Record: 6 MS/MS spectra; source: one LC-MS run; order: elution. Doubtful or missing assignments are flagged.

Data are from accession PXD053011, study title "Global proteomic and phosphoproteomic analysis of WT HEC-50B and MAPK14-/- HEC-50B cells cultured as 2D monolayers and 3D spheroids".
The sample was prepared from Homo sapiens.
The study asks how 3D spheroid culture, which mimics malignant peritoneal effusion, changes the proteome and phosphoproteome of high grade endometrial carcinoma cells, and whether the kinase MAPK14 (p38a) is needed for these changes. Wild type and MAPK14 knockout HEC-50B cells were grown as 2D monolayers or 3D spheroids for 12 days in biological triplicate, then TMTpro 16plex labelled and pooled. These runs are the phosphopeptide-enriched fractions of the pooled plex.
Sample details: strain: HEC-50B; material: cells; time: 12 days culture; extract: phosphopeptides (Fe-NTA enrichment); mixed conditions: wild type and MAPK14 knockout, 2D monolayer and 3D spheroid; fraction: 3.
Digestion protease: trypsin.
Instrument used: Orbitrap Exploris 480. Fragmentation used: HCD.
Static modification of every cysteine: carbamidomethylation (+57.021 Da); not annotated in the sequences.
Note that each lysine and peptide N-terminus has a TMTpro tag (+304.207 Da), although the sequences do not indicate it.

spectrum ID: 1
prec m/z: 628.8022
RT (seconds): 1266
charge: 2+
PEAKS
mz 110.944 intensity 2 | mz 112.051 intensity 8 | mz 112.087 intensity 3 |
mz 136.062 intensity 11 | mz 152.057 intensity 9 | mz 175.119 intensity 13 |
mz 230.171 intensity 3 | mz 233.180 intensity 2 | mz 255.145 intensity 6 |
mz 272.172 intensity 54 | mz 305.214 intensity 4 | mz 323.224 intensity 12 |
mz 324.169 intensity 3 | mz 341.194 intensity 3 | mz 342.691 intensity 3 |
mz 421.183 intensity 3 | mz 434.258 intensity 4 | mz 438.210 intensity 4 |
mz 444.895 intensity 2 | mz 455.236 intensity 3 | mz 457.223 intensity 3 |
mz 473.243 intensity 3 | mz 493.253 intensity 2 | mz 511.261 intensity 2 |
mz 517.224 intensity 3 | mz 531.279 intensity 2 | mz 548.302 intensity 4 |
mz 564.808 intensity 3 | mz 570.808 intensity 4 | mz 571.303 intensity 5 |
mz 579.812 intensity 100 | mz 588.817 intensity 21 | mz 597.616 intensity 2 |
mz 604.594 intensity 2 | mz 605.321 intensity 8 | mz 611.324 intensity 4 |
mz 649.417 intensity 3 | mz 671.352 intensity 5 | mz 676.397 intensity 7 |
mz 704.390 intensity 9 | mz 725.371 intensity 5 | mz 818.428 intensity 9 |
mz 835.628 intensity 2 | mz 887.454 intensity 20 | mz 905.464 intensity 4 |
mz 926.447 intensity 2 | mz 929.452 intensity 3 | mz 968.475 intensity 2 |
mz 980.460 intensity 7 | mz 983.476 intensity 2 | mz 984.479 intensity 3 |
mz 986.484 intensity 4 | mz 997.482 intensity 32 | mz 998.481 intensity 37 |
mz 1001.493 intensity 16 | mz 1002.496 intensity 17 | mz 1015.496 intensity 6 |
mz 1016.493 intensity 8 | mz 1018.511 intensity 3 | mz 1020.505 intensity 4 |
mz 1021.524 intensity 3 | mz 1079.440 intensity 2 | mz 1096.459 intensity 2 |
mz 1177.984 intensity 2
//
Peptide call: ENGVNS[Phospho]PR 99%
Bond coverage: 7 of 7
Precursor neutral mass: 1255.590 Da
Stretches of unproven order: none
Assignments: 112.09 (immonium R-NH3); 175.12 (y_1); 255.15 (y_2-NH3); 272.17 (y_2); 305.21 (cleaved tag); 341.19 (y_3-H3PO4); 434.26 (b_1); 455.24 (y_4-H3PO4); 548.30 (b_2); 579.81 (precursor-H3PO4²⁺); 605.32 (b_3); 611.32 (y_6-H3PO4); 676.40 (a_4); 704.39 (b_4); 725.37 (y_7-H3PO4); 818.43 (b_5); 887.45 (b_6-H3PO4)

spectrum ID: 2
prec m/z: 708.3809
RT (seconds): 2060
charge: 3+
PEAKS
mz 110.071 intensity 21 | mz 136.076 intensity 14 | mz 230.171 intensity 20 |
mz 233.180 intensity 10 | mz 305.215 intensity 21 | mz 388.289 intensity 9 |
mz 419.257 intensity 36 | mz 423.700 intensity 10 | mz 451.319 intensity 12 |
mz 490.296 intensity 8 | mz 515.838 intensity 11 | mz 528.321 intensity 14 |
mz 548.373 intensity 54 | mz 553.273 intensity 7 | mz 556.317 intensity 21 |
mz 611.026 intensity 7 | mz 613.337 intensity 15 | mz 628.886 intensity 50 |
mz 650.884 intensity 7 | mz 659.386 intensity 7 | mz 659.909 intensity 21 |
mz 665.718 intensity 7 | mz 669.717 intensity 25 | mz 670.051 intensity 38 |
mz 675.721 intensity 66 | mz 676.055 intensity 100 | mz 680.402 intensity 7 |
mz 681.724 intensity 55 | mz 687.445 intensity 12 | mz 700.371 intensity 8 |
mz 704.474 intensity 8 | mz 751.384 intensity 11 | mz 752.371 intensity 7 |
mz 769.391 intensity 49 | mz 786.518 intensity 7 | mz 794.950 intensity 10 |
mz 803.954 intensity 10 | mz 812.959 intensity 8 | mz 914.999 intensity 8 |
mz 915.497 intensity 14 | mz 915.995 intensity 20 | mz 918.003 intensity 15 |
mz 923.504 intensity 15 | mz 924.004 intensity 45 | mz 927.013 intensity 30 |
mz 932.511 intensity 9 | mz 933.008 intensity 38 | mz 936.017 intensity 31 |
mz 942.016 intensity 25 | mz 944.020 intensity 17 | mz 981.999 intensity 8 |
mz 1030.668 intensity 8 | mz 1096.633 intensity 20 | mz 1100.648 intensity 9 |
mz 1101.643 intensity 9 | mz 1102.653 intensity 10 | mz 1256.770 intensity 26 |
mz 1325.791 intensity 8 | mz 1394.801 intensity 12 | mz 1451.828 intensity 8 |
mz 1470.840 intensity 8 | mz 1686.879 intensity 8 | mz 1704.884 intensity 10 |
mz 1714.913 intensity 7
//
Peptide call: NHGSS[Phospho]PEQVVRPK 99%
Bond coverage: 9 of 12
Precursor neutral mass: 2122.121 Da
Stretches of unproven order: P6-E7, Q8-V10
Assignments: 110.07 (immonium H); 305.22 (cleaved tag); 419.26 (b_1); 451.32 (y_1); 515.84 (y_6²⁺); 528.32 (a_2); 548.37 (y_2); 556.32 (b_2); 613.34 (b_3); 628.89 (y_8²⁺); 675.72 (precursor-H3PO4³⁺); 676.06 (precursor-H3PO4³⁺ 13C); 687.45 (y_3-NH3); 700.37 (b_4); 704.47 (y_3); 769.39 (b_5-H3PO4); 786.52 (y_4-NH3); 803.95 (y_12-H3PO4²⁺); 1030.67 (y_6); 1256.77 (y_8); 1325.79 (y_9-H3PO4); 1686.88 (y_12-H2O); 1704.88 (y_12)

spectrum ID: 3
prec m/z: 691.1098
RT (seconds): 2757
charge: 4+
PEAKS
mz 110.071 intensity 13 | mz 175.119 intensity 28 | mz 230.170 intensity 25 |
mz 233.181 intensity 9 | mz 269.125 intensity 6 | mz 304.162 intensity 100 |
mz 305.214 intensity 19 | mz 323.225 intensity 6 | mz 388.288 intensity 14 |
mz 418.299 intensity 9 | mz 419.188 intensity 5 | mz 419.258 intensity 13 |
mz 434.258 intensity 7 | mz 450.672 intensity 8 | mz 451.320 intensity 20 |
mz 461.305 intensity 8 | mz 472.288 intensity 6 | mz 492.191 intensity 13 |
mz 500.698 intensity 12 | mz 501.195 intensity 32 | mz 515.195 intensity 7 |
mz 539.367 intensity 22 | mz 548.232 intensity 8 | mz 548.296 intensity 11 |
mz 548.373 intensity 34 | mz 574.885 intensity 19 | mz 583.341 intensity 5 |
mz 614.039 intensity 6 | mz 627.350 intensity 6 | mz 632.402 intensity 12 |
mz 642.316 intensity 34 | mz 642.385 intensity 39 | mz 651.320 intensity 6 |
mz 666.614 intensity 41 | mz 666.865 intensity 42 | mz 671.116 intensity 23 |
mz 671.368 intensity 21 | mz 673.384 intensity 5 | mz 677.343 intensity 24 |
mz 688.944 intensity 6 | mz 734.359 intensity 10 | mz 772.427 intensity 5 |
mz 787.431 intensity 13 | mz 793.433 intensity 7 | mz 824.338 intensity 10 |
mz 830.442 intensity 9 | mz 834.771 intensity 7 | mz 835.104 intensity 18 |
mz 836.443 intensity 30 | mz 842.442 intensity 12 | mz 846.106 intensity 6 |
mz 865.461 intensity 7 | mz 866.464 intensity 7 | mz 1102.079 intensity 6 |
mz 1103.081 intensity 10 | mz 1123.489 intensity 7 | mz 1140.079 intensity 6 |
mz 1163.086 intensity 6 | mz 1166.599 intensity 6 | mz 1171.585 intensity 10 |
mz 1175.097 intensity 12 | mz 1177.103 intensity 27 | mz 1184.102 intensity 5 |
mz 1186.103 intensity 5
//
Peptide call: EKTES[Phospho]ELKFEEDER 70%; alternatively EKT[Phospho]ESELKFEEDER 25%
Positional isomers that this scan does not fully resolve.
Precursor neutral mass: 2760.410 Da
Assignments (first sequence): 175.12 (y_1); 304.16 (y_2); 305.21 (cleaved tag); 419.19 (y_3); 434.26 (b_1); 548.23 (y_4); 583.34 (b_5-H3PO4²⁺); 666.61 (precursor-H3PO4⁴⁺); 666.87 (precursor-H3PO4⁴⁺ 13C); 824.34 (y_6)

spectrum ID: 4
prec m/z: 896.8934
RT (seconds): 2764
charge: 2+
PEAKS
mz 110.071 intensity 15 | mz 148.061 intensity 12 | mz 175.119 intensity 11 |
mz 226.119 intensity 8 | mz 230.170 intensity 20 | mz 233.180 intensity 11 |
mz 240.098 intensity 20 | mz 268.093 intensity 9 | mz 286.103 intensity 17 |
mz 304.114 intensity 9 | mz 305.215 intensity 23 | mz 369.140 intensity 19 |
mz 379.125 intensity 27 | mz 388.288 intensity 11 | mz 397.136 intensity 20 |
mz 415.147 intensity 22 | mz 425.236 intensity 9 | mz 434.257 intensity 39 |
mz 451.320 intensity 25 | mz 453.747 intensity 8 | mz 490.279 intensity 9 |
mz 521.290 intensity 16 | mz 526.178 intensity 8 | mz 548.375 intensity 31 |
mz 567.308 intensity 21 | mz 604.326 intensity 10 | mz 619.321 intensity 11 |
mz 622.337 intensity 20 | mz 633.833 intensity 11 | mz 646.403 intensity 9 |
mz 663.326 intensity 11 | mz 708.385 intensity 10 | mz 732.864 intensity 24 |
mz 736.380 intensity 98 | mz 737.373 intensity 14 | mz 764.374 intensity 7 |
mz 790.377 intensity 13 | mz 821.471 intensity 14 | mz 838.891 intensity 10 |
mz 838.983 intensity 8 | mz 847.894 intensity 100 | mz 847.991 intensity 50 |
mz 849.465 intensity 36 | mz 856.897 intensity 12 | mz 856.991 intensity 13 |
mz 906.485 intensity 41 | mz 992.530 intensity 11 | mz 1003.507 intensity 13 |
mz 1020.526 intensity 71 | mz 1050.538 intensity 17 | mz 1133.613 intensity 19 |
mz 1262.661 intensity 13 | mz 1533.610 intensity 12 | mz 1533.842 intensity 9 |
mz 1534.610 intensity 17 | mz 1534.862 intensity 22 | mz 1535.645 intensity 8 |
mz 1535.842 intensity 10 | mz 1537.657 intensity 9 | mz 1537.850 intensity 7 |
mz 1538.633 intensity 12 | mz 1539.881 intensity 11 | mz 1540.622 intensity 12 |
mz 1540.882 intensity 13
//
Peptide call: ESTNLGNLEESS[Phospho]E 50%; alternatively ESTNLGNLEES[Phospho]SE 50%
Positional isomers that this scan does not fully resolve.
Precursor neutral mass: 1791.772 Da
Assignments (first sequence): 148.06 (y_1); 304.11 (y_3-H3PO4); 305.22 (cleaved tag); 434.26 (b_1); 521.29 (b_2); 604.33 (b_3-H2O); 622.34 (b_3); 708.39 (a_4); 736.38 (b_4); 821.47 (a_5); 849.47 (b_5); 906.49 (b_6); 992.53 (a_7); 1003.51 (b_7-NH3); 1020.53 (b_7); 1133.61 (b_8); 1262.66 (b_9)

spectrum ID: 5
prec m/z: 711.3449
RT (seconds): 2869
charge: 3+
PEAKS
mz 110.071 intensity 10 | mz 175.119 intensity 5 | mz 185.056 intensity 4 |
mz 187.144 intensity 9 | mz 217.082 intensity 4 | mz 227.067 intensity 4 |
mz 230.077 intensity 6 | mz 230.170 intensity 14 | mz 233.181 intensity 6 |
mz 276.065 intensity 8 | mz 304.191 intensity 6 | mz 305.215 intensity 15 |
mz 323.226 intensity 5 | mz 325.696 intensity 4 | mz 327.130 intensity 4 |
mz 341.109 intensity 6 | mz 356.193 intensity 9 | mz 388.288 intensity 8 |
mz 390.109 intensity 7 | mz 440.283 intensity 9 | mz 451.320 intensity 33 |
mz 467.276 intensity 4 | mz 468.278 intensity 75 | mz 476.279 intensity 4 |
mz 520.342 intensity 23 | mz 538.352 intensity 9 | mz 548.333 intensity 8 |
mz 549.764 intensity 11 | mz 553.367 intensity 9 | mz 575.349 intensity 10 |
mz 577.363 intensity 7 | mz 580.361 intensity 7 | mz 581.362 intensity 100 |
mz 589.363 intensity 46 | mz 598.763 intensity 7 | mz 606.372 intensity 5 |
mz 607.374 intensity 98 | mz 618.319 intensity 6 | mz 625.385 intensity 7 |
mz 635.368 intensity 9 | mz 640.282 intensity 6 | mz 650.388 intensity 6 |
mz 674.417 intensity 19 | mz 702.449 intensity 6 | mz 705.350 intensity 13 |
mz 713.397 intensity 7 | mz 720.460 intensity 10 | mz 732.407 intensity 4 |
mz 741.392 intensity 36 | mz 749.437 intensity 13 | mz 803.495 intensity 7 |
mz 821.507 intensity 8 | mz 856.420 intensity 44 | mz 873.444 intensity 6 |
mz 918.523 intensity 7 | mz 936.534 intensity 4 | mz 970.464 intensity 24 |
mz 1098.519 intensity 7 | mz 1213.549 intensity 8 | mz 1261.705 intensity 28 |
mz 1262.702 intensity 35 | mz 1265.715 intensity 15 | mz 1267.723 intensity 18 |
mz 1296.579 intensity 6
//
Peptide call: YICDNQDTISS[Phospho]K 90%; alternatively YICDNQDTIS[Phospho]SK 5%
Positional isomers that this scan does not fully resolve.
Bond coverage: 10 of 11
Precursor neutral mass: 2131.013 Da
Stretches of unproven order: T8-I9
Assignments (first sequence): 217.08 (DT internal); 230.08 (DN internal); 276.07 (CD internal); 304.19 (y_3-H3PO4²⁺); 305.22 (cleaved tag); 390.11 (CDN internal); 440.28 (a_1); 451.32 (y_1); 468.28 (b_1); 520.34 (y_2-H3PO4); 553.37 (a_2); 581.36 (b_2); 607.37 (y_3-H3PO4); 618.32 (y_2); 705.35 (y_3); 713.40 (a_3); 720.46 (y_4-H3PO4); 741.39 (b_3); 821.51 (y_5-H3PO4); 856.42 (b_4); 936.53 (y_6-H3PO4); 970.46 (b_5); 1098.52 (b_6); 1213.55 (b_7); 1296.58 (b_8-H2O)

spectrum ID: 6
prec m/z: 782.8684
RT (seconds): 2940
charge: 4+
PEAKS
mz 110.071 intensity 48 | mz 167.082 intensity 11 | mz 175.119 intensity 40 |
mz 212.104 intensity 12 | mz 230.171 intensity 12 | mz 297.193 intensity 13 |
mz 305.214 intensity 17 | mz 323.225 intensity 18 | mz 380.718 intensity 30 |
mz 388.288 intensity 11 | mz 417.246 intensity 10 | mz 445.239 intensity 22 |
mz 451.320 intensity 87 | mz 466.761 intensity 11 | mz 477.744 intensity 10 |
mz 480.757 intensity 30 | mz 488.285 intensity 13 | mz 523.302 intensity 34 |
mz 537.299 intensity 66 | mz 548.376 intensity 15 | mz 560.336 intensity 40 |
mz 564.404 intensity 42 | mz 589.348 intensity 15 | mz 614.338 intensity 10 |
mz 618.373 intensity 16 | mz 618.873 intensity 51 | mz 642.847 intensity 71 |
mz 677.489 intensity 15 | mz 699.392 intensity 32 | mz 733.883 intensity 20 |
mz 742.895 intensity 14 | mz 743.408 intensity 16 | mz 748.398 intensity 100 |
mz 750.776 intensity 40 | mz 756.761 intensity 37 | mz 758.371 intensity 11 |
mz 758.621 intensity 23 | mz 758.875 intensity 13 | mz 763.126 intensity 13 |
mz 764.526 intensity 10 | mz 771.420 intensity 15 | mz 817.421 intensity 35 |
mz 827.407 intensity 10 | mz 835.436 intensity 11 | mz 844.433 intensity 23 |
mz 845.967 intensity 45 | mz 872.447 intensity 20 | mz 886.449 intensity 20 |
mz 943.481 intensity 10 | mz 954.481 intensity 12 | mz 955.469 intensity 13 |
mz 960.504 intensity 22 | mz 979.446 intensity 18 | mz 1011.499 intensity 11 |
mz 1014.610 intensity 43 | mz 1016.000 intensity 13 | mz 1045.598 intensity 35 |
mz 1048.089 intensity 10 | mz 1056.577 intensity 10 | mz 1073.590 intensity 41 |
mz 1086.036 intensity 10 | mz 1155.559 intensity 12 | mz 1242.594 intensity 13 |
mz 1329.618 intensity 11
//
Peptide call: RSPDEALPGGLSGCSSGSGHS[Phospho]PYALER 99%
Bond coverage: 12 of 26
Precursor neutral mass: 3127.444 Da
Stretches of unproven order: R1-D4, P8-G9, S12-G13, C14-S21, P22-Y23, L25-E26
Assignments: 110.07 (immonium H); 175.12 (y_1); 212.10 (PGG internal); 305.21 (cleaved tag); 380.72 (b_4²⁺); 417.25 (y_3); 445.24 (b_5²⁺); 477.74 (y_8-H3PO4²⁺); 480.76 (b_6²⁺); 488.29 (y_4); 537.30 (b_7²⁺); 614.34 (b_9²⁺); 642.85 (b_10²⁺); 699.39 (b_11²⁺); 743.41 (b_4-NH3); 748.40 (y_6); 758.37 (precursor-H3PO4⁴⁺); 758.62 (precursor-H3PO4⁴⁺ 13C); 758.88 (precursor-H3PO4⁴⁺ 13C2); 771.42 (b_13²⁺); 817.42 (y_7-H3PO4); 872.45 (b_5-NH3); 943.48 (b_6-NH3); 954.48 (y_8-H3PO4); 960.50 (b_6); 979.45 (y_20-H3PO4²⁺); 1011.50 (y_9-H3PO4); 1045.60 (a_7); 1073.59 (b_7); 1155.56 (y_11-H3PO4); 1242.59 (y_12-H3PO4); 1329.62 (y_13-H3PO4)